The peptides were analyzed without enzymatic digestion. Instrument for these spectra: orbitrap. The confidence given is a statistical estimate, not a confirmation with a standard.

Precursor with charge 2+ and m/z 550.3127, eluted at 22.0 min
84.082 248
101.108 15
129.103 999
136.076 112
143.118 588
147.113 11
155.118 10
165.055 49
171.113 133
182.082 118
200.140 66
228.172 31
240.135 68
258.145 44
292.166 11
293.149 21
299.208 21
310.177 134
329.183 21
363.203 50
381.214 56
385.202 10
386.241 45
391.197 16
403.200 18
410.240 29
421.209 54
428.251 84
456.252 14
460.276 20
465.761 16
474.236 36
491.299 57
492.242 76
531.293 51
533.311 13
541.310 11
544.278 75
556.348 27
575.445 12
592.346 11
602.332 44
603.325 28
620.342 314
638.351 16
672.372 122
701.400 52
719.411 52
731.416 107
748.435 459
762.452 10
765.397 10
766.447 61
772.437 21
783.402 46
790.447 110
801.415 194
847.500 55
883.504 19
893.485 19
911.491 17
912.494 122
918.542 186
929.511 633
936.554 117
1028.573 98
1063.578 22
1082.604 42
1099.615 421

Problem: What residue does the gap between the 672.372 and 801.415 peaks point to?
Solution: The spacing of 129.043 matches glutamate (E), whose residue mass is 129.043.

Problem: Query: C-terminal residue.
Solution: The residue is tyrosine (Y).

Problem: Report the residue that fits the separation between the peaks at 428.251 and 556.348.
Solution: The step is 128.097; lysine (K) has residue mass 128.095 and matches it.

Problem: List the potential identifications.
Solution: AVKEKYAKY (99%)

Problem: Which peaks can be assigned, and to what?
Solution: y1 = 182.082 | y2 = 310.177 | y3 = 381.214 | y4 = 544.278 | y5 = 672.372 | y6 = 801.415 | y7 = 929.511 | y8 = 1028.573 | b2 = 171.113 | b3 = 299.208 | b4 = 428.251 | b5 = 556.348 | b6 = 719.411 | b7 = 790.447 | b8 = 918.542 | y2-H2O = 292.166 | y2-NH3 = 293.149 | y3-H2O = 363.203 | y6-H2O = 783.402 | y7-H2O++ = 456.252 | b4-H2O = 410.240 | b6-H2O = 701.400 | b7-H2O = 772.437 | a2 = 143.118 | a7 = 762.452 | precursor-H2O++ = 541.310 | precursor = 1099.615 | internal AK = 200.140 | internal VK = 228.172 | internal KE-H2O = 240.135 | internal KE = 258.145 | internal KEK = 386.241 | internal EKY-H2O = 403.200 | internal EKY = 421.209 | internal KYAK = 491.299 | Imm-K-NH3 = 84.082 | Imm-K = 101.108 | Imm-Y = 136.076

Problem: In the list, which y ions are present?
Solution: y1, y2, y3, y4, y5, y6, y7 and y8.

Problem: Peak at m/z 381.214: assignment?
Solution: Identity of m/z 381.214: y3 - the last 3 residues (AKY), charge 1+.

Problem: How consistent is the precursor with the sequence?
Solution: Referenced to the computed m/z of 550.3109, the error is +3.2 ppm.

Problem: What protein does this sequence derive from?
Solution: Small ribosomal subunit protein uS7 (RPS5, P46782), residues 40 to 48.